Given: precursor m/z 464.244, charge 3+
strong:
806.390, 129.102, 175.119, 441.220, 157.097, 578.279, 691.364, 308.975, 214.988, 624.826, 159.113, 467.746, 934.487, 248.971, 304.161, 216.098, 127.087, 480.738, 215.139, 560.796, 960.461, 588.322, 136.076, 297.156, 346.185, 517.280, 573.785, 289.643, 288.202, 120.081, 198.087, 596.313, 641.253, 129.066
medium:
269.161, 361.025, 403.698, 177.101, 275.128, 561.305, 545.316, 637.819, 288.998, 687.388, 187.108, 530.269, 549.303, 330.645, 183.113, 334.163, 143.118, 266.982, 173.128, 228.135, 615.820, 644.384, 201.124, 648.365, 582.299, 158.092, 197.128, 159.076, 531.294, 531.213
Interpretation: none found

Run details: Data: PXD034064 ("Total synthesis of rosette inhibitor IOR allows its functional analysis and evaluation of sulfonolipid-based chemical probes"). The digestion used trypsin.